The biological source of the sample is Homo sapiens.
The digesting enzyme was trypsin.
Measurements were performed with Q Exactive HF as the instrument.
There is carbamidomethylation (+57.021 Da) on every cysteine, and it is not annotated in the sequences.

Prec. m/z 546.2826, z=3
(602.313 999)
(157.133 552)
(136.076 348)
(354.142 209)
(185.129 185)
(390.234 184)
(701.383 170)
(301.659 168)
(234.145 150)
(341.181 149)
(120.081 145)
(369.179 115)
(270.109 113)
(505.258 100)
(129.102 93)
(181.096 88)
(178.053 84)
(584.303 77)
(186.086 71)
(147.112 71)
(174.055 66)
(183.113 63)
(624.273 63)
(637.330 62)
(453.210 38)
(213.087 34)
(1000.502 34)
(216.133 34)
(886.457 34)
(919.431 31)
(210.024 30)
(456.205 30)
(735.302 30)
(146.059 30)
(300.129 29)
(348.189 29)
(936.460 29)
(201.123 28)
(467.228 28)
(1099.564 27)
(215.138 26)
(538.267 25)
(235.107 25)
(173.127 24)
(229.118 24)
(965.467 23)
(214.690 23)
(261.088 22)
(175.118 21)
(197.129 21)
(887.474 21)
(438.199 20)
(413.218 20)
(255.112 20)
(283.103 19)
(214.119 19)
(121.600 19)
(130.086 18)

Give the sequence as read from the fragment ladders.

Precursor m/z 546.2826, charge 3+, neutral mass 1635.826 Da.

y ladder (C-terminus first), start = water + proton (19.018):
y1 147.112: +128.094 = K
y2 234.145: +87.033 = S
y(n) 390.234: +156.089 = possibly R, or G + V (order not shown)
y(n) 505.258: +115.024 = D
y(n) 602.313: +97.055 = P
y(n) 701.383: +99.070 = V
y(n) 886.457: +185.074 = possibly A + N, or G + Q (order not shown)
y(n) 1000.502: +114.045 = N
y(n) 1099.564: +99.062 = V
Taking the last y ion from MH+ leaves 537.27 = unidentified residues

b ladder from the N-terminus, baseline proton = 1.007:
b2 185.129: +184.122 = possibly A + L/I (order not shown)
b3 348.189: +163.060 = Y
b4 538.267: +190.078 = W(+3.99)
b5 637.330: +99.063 = V
b(n) 936.460: +299.130 = unidentified residues

Together the steps give (184.122 Da)YW(+3.99)VN(185.074 Da)VPD(156.089 Da)SK, with each open stretch written as its mass.

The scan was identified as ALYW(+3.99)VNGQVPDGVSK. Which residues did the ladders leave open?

- AL: calculated 184.121, observed 184.122
- GQ: calculated 185.080, observed 185.074
- GV: calculated 156.090, observed 156.089
Its calculated mass is 1635.826 Da, and the precursor gives 1635.826.

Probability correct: 90%
Peak identities:
602.313 y6
157.133 a2
136.076 imm(Y)
354.142 int YW(+3.99)
185.129 b2
390.234 y4
701.383 y7
301.659 y6^2
234.145 y2
369.179 int VPDG
270.109 int PDG
505.258 y5
129.102 y1-18
584.303 y6-18
186.086 int GQ
147.112 y1
637.330 b5
453.210 int YW(+3.99)V
213.087 int PD
1000.502 y10
216.133 y2-18
886.457 y9
919.431 b8-17
456.205 int PDGVS
300.129 int NGQ
348.189 b3
936.460 b8
467.228 int LYW(+3.99)
1099.564 y11
538.267 b4
197.129 int VP
214.119 int VN
130.086 y1-17